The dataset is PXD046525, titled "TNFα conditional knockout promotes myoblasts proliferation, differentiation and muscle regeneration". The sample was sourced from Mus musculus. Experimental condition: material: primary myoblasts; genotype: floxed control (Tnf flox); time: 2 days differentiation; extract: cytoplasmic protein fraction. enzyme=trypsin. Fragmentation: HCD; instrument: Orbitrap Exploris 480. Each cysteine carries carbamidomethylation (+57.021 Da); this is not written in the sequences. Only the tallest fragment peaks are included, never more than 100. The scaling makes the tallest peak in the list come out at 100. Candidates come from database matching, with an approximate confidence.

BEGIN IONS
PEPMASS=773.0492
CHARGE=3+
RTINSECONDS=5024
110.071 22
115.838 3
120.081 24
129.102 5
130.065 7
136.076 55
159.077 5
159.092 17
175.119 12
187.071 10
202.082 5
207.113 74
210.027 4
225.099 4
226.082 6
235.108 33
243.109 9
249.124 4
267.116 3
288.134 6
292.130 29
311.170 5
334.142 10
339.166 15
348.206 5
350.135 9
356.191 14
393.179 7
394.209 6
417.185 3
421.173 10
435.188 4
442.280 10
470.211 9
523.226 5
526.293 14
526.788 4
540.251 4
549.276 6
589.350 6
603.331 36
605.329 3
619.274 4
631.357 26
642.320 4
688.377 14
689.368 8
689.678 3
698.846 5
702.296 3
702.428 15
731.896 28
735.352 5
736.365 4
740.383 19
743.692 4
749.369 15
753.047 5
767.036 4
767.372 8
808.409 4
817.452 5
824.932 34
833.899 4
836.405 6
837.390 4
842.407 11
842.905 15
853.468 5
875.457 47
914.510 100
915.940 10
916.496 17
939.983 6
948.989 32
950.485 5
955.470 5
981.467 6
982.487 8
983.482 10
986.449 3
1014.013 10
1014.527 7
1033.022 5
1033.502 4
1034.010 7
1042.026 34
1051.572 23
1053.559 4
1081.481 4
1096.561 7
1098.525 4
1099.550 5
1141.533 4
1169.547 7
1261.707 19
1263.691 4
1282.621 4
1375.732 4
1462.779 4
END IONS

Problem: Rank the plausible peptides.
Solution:
* AYGEFTWSNPLHPDIFPGLR - near certain, 99%

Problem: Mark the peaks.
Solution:
immonium H 110.071
immonium F 120.081
immonium Y 136.076
int GE-CO 159.077
immonium W 159.092
y1 175.119
int GE 187.071
int SN 202.082
a2 207.113
b2 235.108
int FT 249.124
int TW 288.134
b3 292.130
int GEF 334.142
int PLH 348.206
int YGE 350.135
a4 393.179
b4 421.173
int GEFT 435.188
y4 442.280
y9 2+ 526.293
y5 589.350
y11 2+ 631.357
y12 2+ 688.377
y6 702.428
y13 2+ 731.896
y19 3+ 749.369
p-NH3 3+ 767.372
y7 817.452
y14 2+ 824.932
y15 2+ 875.457
y8 914.510
y16-H2O 2+ 939.983
y16 2+ 948.989
y18-H2O 2+ 1033.022
y18-NH3 2+ 1033.502
y18-NH3 2+ 13C 1034.010
y18 2+ 1042.026
y9 1051.572
y11 1261.707
y13 1462.779